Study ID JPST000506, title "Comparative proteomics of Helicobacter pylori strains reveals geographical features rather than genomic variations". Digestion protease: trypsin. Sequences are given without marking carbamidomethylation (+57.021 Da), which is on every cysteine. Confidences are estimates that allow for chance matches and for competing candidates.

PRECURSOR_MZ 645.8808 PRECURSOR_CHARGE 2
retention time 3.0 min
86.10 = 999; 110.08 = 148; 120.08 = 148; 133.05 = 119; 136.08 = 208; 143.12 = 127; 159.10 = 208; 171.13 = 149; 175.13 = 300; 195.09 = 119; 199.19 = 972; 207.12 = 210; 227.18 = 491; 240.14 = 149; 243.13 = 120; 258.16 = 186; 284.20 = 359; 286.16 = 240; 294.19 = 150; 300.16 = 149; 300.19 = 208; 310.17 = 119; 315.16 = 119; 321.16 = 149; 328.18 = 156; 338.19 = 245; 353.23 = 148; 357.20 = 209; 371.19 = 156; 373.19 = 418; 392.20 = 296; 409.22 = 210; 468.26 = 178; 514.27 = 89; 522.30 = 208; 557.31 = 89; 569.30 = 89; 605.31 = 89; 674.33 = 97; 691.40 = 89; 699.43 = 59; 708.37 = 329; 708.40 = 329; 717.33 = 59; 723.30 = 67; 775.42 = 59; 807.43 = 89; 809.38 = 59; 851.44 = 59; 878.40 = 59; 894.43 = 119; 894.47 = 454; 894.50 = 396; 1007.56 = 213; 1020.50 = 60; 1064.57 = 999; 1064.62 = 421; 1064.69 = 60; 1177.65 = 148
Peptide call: LLGLSVWLAYR (low); or LLGISVWLAYR (low)
Precursor neutral mass: 1289.747 Da
Fragment matches for the first candidate:
| m/z | ion |
|---|---|
| 227.18 | b_2 |
| 284.20 | b_3 |
| 300.19 | LSV internal |
| 321.16 | y_2-NH3 |
| 338.19 | y_2 |
| 409.22 | y_3 |
| 522.30 | y_4 |
| 708.37 | y_5 |
| 807.43 | y_6 |
| 894.47 | y_7 |
| 1007.56 | y_8 |
| 1064.57 | y_9 |
| 1177.65 | y_10 |